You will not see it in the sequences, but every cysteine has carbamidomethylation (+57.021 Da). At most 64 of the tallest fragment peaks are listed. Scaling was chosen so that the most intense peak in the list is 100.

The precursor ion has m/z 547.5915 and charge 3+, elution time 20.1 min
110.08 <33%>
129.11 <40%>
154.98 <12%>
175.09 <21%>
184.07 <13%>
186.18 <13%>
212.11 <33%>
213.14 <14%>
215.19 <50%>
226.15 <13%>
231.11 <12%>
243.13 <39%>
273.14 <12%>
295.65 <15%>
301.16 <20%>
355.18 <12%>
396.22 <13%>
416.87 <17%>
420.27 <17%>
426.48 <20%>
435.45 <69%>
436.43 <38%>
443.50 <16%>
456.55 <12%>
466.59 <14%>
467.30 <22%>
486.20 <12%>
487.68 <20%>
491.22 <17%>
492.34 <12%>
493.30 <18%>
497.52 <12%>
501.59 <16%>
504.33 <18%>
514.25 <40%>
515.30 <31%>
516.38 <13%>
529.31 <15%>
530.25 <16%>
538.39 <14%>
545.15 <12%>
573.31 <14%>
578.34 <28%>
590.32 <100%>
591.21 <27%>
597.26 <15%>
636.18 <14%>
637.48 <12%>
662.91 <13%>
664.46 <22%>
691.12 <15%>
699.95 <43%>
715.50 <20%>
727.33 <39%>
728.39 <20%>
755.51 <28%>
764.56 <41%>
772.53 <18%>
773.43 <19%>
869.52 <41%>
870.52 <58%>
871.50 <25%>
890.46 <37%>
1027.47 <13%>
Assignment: LEAGDKHYHPSCAR
How sure: secure
PTMs: only the fixed ones; Mass error: +0.1 ppm; Bonds covered: 10 of 13; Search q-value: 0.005; Precursor neutral mass: 1639.753 Da; Residues whose order the peaks leave open: G4-D5, S11-A13
Ion assignments: 110.08 imm. H, 175.09 y1, 215.19 a2, 243.13 b2, 295.65 y5++, 443.50 y11+++, 486.20 b5, 493.30 y4, 514.25 y8++, 578.34 y9++, 590.32 y5, 591.21 y5 13C, 597.26 b6-NH3, 664.46 y11++, 699.95 y12++, 727.33 y6, 728.39 y6 13C, 755.51 y13-H2O++, 764.56 y13++, 890.46 y7, 1027.47 y8

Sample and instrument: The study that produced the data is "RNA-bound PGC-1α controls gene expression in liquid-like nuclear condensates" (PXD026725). Sample: Mus musculus. The study asks how the C-terminal domain of the transcriptional coactivator PGC-1α binds RNA and assembles protein complexes in muscle cells. Recombinant His-tagged PGC-1α CTD was used to pull down interacting proteins from C2C12 myotube nuclear extracts, with or without RNase treatment, against no-bait controls; TMT proteomics was also performed. Proteolytic enzyme: trypsin. Fragment tolerance: 0.5 m/z.